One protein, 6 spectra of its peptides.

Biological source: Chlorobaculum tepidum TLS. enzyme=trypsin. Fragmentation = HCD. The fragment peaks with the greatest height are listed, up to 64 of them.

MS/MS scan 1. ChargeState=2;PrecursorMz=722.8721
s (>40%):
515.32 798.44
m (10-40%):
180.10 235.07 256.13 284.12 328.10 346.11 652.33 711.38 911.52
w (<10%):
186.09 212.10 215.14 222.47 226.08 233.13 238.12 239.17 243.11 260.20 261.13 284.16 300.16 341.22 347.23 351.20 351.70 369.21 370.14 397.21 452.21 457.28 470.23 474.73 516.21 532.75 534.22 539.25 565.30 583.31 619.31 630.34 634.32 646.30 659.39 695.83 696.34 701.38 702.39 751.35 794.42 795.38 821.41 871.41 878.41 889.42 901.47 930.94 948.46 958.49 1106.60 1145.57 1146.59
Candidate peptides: {"GLESM[+15.9949]LPADPASLK": "99%"}
Fragment annotation:
238.12 internal-PAS-H2O
256.13 internal-PAS
260.20 y2
284.12 internal-PAD
300.16 b3
347.23 y3
369.21 internal-PASL
397.21 internal-LPAD
452.21 internal-PADPA
470.23 b5-CH4SO
515.32 y5
516.21 b5-H2O
534.22 b5
539.25 internal-PADPAS
583.31 b6-CH4SO
630.34 y6
701.38 y7
798.44 y8
911.52 y9

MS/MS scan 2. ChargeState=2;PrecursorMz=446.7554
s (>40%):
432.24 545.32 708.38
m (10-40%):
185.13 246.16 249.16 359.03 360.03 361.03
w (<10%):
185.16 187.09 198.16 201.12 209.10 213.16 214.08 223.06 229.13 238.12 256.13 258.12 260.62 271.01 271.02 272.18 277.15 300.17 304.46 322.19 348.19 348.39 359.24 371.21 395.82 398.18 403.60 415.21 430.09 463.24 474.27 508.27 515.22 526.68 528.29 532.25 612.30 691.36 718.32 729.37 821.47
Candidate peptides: {"ALYLWAR": "99%"}
Fragment annotation:
185.13 b2
229.13 y2-NH3
246.16 y2
249.16 internal-LY-CO
258.12 internal-WA
272.18 internal-LW-CO
277.15 internal-LY
300.17 internal-LW
348.19 b3
371.21 internal-LWA
415.21 y3-NH3
432.24 y3
463.24 internal-YLW
528.29 y4-NH3
545.32 y4
691.36 y5-NH3
708.38 y5
821.47 y6
Likely co-fragmented peptide: LAHWLWQNDR, 3+, precursor 446.89. Ions: b3 322.19, b4 508.27, y4 532.25, y5 718.32

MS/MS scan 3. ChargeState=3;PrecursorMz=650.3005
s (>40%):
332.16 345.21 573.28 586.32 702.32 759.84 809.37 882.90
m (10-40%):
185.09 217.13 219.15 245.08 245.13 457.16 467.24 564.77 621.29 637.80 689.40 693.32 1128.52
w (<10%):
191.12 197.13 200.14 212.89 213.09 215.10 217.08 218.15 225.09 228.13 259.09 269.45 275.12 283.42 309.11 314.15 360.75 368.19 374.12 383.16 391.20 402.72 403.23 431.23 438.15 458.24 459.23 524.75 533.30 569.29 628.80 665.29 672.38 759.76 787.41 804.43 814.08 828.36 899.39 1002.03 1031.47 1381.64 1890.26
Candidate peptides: {"SPFVDEEPDEDGSTIRR": "99%"}
Fragment annotation:
185.09 b2
213.09 internal-PD
215.10 internal-VD
217.08 internal-DE-CO
217.13 internal-PF-CO
245.08 internal-DE
245.13 internal-PF
259.09 internal-EE
314.15 b3-H2O
332.16 b3
345.21 y6²⁺
374.12 internal-DEE
402.72 y7²⁺
403.23 a4
431.23 b4
457.16 internal-PDED
458.24 y8-H2O²⁺
459.23 internal-PFVD
467.24 y8²⁺
524.75 y9²⁺
564.77 y10-NH3²⁺
573.28 y10²⁺
621.29 y16³⁺
628.80 y11-H2O²⁺
637.80 y11²⁺
672.38 y6-NH3
689.40 y6
693.32 y12-H2O²⁺
702.32 y12²⁺
759.84 y13²⁺
804.43 y7
809.37 y14²⁺
882.90 y15²⁺
1031.47 y9-NH3
1128.52 y10-NH3

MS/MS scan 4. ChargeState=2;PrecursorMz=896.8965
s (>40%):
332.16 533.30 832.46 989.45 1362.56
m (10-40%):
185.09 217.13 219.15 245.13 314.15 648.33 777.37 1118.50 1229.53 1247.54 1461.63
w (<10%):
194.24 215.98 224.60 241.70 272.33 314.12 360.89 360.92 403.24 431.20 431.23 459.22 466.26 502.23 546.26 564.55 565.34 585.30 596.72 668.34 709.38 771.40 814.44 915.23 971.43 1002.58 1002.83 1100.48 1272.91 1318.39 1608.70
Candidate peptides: {"SPFVDEEPDEDGSTIR": "99%"}
Fragment annotation:
185.09 b2
217.13 internal-PF-CO
245.13 internal-PF
314.15 b3-H2O
332.16 b3
403.24 a4
431.23 b4
459.22 internal-PFVD
533.30 y5
546.26 b5
648.33 y6
777.37 y7
971.43 y9-H2O
989.45 y9
1100.48 y10-H2O
1118.50 y10
1229.53 y11-H2O
1247.54 y11
1362.56 y12
1461.63 y13
1608.70 y14

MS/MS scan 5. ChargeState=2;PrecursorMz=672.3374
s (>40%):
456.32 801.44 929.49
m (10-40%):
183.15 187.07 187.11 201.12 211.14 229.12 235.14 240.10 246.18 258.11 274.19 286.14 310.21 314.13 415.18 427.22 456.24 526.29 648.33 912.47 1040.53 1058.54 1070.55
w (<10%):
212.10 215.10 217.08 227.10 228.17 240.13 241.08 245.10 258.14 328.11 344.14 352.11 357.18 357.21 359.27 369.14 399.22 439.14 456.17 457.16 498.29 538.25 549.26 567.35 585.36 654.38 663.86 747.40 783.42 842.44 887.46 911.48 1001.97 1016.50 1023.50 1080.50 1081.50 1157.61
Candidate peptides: {"ADVEQESEPIVK": "99%"}
Fragment annotation:
183.15 internal-PI-CO
187.07 b2
187.11 internal-DV-CO
201.12 internal-VE-CO
211.14 internal-PI
215.10 internal-DV
217.08 internal-ES
227.10 internal-EP
228.17 y2-H2O
229.12 internal-VE
240.10 internal-EQ-H2O
246.18 y2
258.11 internal-EQ
258.14 a3
286.14 b3
310.21 internal-PIV
314.13 internal-SEP
344.14 internal-DVE
357.18 internal-VEQ
359.27 y3
415.18 b4
427.22 internal-SEPI
456.24 y8-H2O²⁺
456.32 y4
567.35 y5-H2O
585.36 y5
654.38 y6-H2O
783.42 y7-H2O
801.44 y7
911.48 y8-H2O
912.47 y8-NH3
929.49 y8
1040.53 y9-H2O
1058.54 y9
1157.61 y10
Likely co-fragmented peptide: VYEGM[+15.9949]VVGESTR, 2+, precursor 671.82. Ions: y5 549.26, y6 648.33, y7 747.40, y10 1080.50

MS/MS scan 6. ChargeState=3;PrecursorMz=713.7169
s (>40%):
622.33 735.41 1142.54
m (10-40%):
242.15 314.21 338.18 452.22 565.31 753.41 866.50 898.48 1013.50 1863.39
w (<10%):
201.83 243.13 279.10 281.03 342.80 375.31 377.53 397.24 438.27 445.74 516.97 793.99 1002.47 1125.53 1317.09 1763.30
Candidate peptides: {"LQTLVESIIEDYLGINYR": "99%"}
Fragment annotation:
242.15 b2
243.13 internal-IE
314.21 internal-TLV
338.18 y2
438.27 b4-H2O
452.22 y3
565.31 y4
622.33 y5
735.41 y6
753.41 b7-H2O
866.50 b8-H2O
898.48 y7
1013.50 y8
1125.53 y9-NH3
1142.54 y9

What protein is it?
Uncharacterized protein (CT1940, Q8KB51).

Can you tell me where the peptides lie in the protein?
ALYLWAR (63-69), LQTLVESIIEDYLGINYR (128-145), GLESMLPADPASLK (232-245), SPFVDEEPDEDGSTIR (356-371), SPFVDEEPDEDGSTIRR (356-372), ADVEQESEPIVK (537-548).

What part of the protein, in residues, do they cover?
68 of 680 residues, which is 10%.